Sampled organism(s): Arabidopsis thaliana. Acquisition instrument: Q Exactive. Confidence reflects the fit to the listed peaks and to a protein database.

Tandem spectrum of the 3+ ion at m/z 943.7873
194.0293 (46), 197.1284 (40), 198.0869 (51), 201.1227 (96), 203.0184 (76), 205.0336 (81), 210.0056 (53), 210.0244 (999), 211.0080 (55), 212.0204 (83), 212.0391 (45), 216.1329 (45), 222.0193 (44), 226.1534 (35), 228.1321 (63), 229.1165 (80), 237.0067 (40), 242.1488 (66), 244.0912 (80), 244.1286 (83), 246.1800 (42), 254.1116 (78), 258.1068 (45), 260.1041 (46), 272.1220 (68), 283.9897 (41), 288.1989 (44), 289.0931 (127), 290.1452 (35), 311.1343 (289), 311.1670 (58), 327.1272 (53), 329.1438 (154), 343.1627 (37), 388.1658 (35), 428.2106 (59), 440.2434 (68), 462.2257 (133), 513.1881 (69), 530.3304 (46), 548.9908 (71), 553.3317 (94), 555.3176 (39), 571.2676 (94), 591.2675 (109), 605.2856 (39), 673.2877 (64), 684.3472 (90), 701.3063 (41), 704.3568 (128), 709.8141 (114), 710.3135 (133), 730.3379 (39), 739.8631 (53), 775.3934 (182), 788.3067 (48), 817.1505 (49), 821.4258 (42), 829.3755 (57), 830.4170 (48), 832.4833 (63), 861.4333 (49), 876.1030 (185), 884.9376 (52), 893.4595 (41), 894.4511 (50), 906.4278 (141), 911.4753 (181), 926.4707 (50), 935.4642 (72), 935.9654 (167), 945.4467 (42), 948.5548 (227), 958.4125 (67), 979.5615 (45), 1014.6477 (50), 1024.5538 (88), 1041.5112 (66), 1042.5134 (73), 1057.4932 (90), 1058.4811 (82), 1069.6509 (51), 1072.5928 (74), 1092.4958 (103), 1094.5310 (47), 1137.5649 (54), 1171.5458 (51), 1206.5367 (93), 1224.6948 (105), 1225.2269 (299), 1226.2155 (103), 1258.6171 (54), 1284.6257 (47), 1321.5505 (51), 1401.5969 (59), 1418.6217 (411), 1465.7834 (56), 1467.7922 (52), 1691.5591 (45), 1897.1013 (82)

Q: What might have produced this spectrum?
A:
- ALGVDVENLIVC(cam)QPDNGEMALETADR (prob. 99%)

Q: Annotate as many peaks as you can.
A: {"b3": 242.1488, "internal-GVD": 272.1220, "y2": 290.1452, "internal-PDN": 327.1272, "y3-H2O": 343.1627, "internal-VC(cam)Q": 388.1658, "y4": 462.2257, "internal-PDNGE": 513.1881, "b6": 555.3176, "y5": 591.2675, "b7": 684.3472, "y13-NH3++": 701.3063, "y6": 704.3568, "y13++": 709.8141, "y13++ isotope": 710.3135, "y7": 775.3934, "b9-H2O": 893.4595, "b9-NH3": 894.4511, "y8": 906.4278, "b9": 911.4753, "b10": 1024.5538, "y10": 1092.4958, "y11": 1206.5367, "y12": 1321.5505, "y13-NH3": 1401.5969, "y13": 1418.6217}

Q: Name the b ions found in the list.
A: b3, b6, b7, b9 and b10.

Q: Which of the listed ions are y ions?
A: y2, y4, y5, y6, y7, y8, y10, y11, y12 and y13.

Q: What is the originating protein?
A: DNA repair protein recA homolog 1, chloroplastic (RECA, Q39199), residues 182 to 207.

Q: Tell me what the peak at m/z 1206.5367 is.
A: The signal at m/z 1206.5367 is annotated y11: the last 11 residues (NGEMALETADR), charge 1+.